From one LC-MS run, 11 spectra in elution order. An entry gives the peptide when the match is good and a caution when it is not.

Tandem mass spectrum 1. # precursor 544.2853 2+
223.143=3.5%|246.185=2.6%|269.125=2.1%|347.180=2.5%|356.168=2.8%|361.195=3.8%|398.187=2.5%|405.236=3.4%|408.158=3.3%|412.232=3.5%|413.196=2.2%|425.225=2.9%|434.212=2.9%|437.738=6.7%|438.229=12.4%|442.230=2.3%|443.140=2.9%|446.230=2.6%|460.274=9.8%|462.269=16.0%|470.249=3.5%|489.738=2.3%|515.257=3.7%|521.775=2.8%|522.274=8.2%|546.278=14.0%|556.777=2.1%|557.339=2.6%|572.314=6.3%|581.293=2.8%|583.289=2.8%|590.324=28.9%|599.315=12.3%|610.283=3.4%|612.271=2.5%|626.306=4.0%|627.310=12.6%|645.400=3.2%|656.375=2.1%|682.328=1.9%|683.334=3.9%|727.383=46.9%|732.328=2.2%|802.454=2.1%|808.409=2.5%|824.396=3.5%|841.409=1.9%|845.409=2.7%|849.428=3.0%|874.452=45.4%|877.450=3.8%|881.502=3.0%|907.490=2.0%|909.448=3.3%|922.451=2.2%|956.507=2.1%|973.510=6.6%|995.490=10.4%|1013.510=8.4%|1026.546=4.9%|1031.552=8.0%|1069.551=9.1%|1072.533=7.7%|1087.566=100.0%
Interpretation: (cam)-GVFHQTVSR [moderate, 75%] or anything else [very low, 25%]
Peak identities:
1087.566 → parent
727.383 → y6
874.452 → y7
590.324 → y5
462.269 → y4
437.738 → y7²⁺
973.510 → y8
572.314 → y5-H2O
626.306 → b5
808.409 → b7-H2O
413.196 → internal FHQ
956.507 → y8-NH3

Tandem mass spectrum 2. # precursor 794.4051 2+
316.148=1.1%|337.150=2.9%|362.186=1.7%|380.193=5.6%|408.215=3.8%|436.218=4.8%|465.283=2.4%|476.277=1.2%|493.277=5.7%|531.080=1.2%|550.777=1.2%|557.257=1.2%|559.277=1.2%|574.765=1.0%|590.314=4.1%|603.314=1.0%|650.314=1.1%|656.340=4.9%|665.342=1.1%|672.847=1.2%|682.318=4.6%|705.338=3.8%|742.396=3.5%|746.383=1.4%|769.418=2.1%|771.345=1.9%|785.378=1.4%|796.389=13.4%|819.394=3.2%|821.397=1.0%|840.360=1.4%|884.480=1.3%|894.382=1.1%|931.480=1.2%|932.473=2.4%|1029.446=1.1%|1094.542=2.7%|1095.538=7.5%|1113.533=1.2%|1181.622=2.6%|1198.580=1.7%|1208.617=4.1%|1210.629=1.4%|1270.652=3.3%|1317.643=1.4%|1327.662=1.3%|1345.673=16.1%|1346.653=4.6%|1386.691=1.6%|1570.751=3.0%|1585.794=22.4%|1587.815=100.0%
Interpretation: LEHLYLNN(deam)NSIEK [high, 90%]
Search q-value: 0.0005
Peak identities:
1345.673 → y11
1095.538 → y9
493.277 → b4
380.193 → b3
656.340 → b5
590.314 → y5
1208.617 → y10
705.338 → y6
819.394 → y7
1094.542 → b9-H2O
465.283 → a4
932.473 → y8
769.418 → b6
362.186 → b3-H2O
1327.662 → y11-H2O
476.277 → y4

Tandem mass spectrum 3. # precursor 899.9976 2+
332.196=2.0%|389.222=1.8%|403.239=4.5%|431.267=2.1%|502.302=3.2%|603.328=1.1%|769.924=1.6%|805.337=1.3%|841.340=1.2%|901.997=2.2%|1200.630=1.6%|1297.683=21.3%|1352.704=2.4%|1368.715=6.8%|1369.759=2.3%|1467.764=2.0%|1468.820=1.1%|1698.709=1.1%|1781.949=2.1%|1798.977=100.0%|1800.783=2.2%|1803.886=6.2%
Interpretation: LFAVAPN(deam)QNLKEQGLR [very low, 35%] or LFAVAPNQN(deam)LKEQGLR [very low, 25%] or LFAVAPNQ(deam)NLKEQGLR [very low, 10%] or LFAVAPNQNLKEQ(deam)GLR [very low, 10%] or anything else [very low, 20%]
The site of the modification is ambiguous.
Peak identities under the best match:
1798.977 → parent
1297.683 → y11
1368.715 → y12
502.302 → b5
431.267 → b4
332.196 → b3
1467.764 → y13
769.924 → y14²⁺
1200.630 → y10

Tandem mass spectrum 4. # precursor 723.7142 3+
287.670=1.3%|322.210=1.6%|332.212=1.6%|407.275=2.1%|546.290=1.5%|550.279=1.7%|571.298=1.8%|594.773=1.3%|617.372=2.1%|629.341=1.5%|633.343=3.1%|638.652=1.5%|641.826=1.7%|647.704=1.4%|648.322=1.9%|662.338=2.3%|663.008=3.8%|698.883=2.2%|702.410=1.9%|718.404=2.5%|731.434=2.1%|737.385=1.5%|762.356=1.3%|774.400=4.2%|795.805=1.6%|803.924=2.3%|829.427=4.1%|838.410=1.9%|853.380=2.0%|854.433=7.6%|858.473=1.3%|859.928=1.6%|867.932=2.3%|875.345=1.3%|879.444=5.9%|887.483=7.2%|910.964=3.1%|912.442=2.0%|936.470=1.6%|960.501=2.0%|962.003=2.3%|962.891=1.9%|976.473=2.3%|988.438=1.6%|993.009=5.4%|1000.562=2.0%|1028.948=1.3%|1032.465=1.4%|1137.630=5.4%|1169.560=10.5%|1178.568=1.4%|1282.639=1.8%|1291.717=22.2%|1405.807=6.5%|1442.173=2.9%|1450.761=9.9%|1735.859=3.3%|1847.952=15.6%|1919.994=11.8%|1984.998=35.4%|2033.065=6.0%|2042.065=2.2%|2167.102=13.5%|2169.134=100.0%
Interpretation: AIHIQAEN(deam)GPHLLVEAEQAK [high, 85%] or AIHIQ(deam)AENGPHLLVEAEQAK [very low, 5%]
The site of the modification is ambiguous.
Peak identities under the best match:
2169.134 → parent
1984.998 → y18
1291.717 → y12
1847.952 → y17
1169.560 → b11
887.483 → y8
993.009 → y18²⁺
1137.630 → y10
774.400 → y7
662.338 → y18³⁺
803.924 → b15-NH3²⁺
867.932 → y16²⁺
1000.562 → y9
1282.639 → b12
641.826 → b12²⁺
546.290 → y5

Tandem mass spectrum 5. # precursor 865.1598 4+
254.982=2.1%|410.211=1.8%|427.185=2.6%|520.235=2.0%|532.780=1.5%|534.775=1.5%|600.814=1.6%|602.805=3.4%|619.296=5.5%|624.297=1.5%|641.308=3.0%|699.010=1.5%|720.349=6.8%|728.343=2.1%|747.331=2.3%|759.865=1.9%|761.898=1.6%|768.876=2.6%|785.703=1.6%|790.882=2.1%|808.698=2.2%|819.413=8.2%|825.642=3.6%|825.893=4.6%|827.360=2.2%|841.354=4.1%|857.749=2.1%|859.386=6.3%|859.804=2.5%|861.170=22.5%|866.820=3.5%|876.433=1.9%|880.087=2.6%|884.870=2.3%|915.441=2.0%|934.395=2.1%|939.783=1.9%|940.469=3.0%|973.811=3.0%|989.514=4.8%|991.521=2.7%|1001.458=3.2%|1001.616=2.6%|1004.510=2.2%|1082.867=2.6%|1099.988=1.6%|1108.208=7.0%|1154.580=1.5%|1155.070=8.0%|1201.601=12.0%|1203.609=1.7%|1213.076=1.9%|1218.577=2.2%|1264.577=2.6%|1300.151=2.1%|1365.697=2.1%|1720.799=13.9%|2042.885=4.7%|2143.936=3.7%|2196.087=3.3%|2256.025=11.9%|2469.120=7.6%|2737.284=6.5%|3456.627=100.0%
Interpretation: HGMTLTSMYQNSNIQIHHYPN(deam)GIVTVNC(cam)AR [high, 90%]
Peak identities:
1201.601 → y11
819.413 → y7
2469.120 → b21
720.349 → y6
859.386 → b8
619.296 → y5
989.514 → y9
940.469 → y16²⁺
641.308 → b6
1218.577 → y21²⁺
1300.151 → y22²⁺
728.343 → b7
520.235 → y4
939.783 → y24³⁺
876.433 → y15²⁺
410.211 → y7²⁺
1154.580 → y20²⁺

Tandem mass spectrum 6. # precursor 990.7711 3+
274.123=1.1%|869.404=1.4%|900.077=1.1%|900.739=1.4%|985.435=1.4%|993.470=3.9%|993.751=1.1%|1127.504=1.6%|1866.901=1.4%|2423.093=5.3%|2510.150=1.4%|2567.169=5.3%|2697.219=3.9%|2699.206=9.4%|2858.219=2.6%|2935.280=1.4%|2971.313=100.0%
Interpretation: unknown

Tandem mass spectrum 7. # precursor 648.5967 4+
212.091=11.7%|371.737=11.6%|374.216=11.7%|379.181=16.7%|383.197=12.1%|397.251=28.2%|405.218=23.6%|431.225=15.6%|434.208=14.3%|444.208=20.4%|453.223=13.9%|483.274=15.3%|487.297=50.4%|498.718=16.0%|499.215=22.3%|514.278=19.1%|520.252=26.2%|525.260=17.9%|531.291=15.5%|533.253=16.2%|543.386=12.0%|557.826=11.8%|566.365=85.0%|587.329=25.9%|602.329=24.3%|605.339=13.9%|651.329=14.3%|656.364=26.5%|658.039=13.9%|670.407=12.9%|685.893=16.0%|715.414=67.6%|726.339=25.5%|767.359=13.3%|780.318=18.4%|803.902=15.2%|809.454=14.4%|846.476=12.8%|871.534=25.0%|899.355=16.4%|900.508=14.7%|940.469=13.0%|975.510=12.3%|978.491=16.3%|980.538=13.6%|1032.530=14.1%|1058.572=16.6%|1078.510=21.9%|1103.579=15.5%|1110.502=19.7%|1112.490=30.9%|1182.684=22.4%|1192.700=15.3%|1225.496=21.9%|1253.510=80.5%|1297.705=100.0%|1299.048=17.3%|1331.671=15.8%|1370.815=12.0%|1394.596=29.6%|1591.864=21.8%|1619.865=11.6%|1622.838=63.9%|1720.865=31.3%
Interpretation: PGKPYILTVPGHLDEMQLDIQAR [high, 85%] or anything else [very low, 15%]
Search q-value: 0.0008
Peak identities:
715.414 → y6
487.297 → y4
602.329 → y5
1331.671 → y11
374.216 → y3

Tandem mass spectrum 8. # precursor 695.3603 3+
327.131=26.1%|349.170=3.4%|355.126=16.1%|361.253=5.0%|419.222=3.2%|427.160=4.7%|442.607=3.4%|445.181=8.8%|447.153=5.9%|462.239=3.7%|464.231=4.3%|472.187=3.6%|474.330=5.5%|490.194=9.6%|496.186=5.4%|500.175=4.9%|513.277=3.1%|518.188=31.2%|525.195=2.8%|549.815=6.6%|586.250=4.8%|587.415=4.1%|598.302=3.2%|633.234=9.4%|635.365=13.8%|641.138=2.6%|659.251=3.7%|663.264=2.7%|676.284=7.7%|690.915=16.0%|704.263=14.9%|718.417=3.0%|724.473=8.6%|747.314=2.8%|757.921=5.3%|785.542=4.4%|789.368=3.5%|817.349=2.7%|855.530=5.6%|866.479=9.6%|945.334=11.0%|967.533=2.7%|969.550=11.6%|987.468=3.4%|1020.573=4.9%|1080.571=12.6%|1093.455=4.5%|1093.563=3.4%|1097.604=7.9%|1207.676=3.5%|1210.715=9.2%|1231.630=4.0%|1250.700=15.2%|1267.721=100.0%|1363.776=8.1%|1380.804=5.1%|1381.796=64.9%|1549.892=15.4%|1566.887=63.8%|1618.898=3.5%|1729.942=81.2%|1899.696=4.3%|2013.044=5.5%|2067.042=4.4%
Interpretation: AD(-h2o)GEYWLGLQNMHLLTLK [low, 45%] or ADGE(-h2o)YWLGLQNMHLLTLK [low, 40%]
The site of the modification is ambiguous.
Peak identities under the best match:
1267.721 → y11
1729.942 → y14
1566.887 → y13
518.188 → b5
327.131 → a4
355.126 → b4
690.915 → y12²⁺
1250.700 → y11-NH3
704.263 → b6
1080.571 → y9-NH3
969.550 → y8
490.194 → a5
1210.715 → y10
724.473 → y6
1363.776 → y12-NH3
1097.604 → y9
447.153 → internal D(-h2o)GEY
474.330 → y4
2013.044 → y17
1380.804 → y12
500.175 → b5-H2O
587.415 → y5
987.468 → b9
817.349 → b7

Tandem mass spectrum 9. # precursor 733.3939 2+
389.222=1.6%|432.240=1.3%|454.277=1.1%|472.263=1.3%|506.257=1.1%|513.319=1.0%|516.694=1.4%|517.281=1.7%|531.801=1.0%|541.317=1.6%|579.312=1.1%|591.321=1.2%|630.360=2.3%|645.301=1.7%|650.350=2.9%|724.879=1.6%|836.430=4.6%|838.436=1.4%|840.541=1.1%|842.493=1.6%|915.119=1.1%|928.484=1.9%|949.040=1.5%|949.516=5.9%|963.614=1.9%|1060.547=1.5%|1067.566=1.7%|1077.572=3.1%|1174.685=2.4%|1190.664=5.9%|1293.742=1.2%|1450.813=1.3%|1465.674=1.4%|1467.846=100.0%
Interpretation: (cam)-AFIQLWAFDAVK [moderate, 70%] or anything else [very low, 30%]
Peak identities:
949.516 → y8
1190.664 → y10
836.430 → y7
1077.572 → y9
650.350 → y6
630.360 → b5
517.281 → b4
541.317 → internal IQLW
389.222 → b3
724.879 → parent-NH3²⁺
1060.547 → y9-NH3
432.240 → y4
579.312 → y5

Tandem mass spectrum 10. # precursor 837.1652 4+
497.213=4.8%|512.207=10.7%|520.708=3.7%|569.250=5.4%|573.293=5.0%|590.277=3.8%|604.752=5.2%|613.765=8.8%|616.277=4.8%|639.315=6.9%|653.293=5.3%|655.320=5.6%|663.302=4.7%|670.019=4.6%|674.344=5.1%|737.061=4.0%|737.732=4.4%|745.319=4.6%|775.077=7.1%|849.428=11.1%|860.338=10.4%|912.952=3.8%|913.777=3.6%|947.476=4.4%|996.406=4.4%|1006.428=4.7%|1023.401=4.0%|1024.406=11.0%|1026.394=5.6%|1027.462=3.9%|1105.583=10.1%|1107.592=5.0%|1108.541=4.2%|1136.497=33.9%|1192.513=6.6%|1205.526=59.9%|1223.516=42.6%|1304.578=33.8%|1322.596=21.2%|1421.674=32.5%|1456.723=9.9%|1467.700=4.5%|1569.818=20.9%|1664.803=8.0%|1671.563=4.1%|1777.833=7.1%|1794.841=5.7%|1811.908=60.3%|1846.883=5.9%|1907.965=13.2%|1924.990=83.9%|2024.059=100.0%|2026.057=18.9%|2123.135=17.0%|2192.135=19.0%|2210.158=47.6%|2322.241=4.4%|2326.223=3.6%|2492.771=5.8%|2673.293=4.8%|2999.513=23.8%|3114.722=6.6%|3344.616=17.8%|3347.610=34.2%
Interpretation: no confident match

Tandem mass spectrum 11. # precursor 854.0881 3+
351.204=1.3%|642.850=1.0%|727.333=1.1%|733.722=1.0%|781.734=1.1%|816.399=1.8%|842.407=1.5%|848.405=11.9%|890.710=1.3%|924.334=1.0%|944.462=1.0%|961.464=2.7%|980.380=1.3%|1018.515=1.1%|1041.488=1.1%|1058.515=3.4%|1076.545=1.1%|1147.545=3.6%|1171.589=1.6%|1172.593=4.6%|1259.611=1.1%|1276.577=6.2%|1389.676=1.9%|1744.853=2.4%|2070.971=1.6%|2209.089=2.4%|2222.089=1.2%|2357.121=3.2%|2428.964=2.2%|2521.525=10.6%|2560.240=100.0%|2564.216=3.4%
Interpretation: SM(ox)GGKED(me)LIWELLNQAQEHFGK [very low, 15%] or SM(ox)GGKE(me)DLIWELLNQAQEHFGK [very low, 15%] or SM(ox)GGK(me)EDLIWELLNQAQEHFGK [very low, 10%] or anything else [low, 60%]
The site of the modification is ambiguous.
Peak identities under the best match:
2560.240 → parent
848.405 → parent-NH3³⁺
1276.577 → b11
1147.545 → b10
1058.515 → y9
2357.121 → b20
961.464 → b9
1744.853 → b15
1389.676 → b12
816.399 → y7
1171.589 → y10
351.204 → y3
1041.488 → y9-NH3
944.462 → y8
642.850 → y11²⁺

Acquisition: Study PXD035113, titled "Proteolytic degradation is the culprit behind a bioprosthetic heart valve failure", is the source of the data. Organism: Homo sapiens. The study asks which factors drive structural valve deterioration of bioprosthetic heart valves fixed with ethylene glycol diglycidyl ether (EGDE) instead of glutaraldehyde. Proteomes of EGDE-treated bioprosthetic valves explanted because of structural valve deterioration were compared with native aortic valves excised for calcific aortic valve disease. Enzymatic digestion was performed using trypsin. The instrument used was maXis.